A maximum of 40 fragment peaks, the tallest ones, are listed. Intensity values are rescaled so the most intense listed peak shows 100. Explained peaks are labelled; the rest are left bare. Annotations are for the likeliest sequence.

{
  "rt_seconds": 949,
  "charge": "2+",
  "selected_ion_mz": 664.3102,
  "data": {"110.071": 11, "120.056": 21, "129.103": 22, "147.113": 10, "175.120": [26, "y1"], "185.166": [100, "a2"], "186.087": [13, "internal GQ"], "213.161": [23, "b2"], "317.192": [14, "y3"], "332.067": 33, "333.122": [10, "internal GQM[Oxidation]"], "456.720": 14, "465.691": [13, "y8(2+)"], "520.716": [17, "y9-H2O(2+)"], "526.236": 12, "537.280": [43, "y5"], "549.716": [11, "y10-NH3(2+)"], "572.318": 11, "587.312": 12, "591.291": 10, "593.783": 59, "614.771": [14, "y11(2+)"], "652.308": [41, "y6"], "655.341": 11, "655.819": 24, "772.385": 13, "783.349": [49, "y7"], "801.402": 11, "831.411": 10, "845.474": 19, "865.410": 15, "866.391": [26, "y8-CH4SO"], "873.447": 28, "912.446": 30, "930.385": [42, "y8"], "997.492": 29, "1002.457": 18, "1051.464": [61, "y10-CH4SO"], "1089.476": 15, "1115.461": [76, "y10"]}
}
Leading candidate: VIGQM[Oxidation]MDGYAAR [probable, 90%]
PTMs: oxidation on M5; Elemental formula: C55H90N16O18S2; Monoisotopic mass: 1326.6060 Da; Precursor mass error: -0.1 ppm; Intensity explained: 57%; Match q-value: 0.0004; Protein match: Exo-alpha-sialidase (DEACI_2063, A0A8S0Y4R9); Species: Acididesulfobacillus acetoxydans; Precursor neutral mass: 1326.606 Da; Residues the ladder does not order: G3-Q4, G8-Y9

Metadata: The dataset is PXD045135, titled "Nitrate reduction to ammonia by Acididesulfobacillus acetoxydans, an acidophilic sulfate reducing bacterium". Sample from Acididesulfobacillus acetoxydans. Sample details: strain: DSM 29876; material: cells; medium: anoxic basal medium with glycerol and yeast extract; time: mid-exponential phase; treatment: nitrate as electron acceptor (20 mM nitrate). The peptides result from digestion with trypsin. The spectra come from Orbitrap Exploris 480, and fragmentation was by HCD.